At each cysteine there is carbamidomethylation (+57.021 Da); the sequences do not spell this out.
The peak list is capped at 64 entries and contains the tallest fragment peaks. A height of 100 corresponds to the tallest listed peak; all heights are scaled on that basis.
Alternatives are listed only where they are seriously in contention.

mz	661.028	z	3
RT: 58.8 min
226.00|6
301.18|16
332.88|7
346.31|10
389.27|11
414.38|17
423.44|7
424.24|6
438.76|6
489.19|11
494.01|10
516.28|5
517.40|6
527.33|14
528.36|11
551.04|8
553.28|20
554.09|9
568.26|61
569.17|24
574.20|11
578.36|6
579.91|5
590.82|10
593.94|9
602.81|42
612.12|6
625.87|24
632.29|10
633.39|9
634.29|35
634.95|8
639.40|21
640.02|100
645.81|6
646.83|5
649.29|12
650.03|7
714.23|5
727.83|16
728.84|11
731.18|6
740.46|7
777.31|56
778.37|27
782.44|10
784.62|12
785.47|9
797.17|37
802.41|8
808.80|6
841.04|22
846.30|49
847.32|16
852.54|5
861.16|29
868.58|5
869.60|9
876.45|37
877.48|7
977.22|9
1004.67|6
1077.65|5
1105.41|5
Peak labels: {"y3 +GPK": 301.18, "y4 +L": 414.38, "y5 +L": 527.33, "y6^2+ +H": 332.88, "y7 +L": 777.31, "y8 +V": 876.45, "y8^2+": 438.76, "y9 +Q": 1004.67, "y10^2+ +M": 568.26, "y11^2+ +D": 625.87, "y14^2+ +NEV": 797.17, "y15^2+ +K": 861.16, "b3 +M(+15.99)IK": 389.27, "b5 +NE": 632.29, "b7 +VD": 846.30, "b8^2+ +M": 489.19, "b9 +Q": 1105.41, "b9^2+": 553.28, "b10^2+ +V": 602.81, "b12^2+ +LH": 727.83, "b13^2+ +L": 784.62, "b14^2+ +L": 841.04, "b15^2+ +G": 869.60, "b6-NH3": 714.23, "b10-H2O^2+": 593.94, "y7 M+1": 778.37, "b7 M+1": 847.32, "y8 M+1": 877.48}
Best candidate: M(+15.99)IKNEVDMQVLHLLGPK
Est. probability: 0.99
Mods: oxidation on M1
Formula: C87H149N23O25S2
Calculated monoisotopic mass: 1980.0536 Da
Share of listed intensity explained: 58%
Cleavages seen: 13 of 16
Measured neutral mass: 1980.062 Da
Stretches of unproven order: M1-I2, N4-E5, P16-K17

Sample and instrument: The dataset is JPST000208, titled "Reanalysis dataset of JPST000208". Material from Homo sapiens was analysed. Peptides were generated by digestion with trypsin. Spectra from LTQ Orbitrap Velos. The fragment scans are low resolution (about ±0.5 m/z).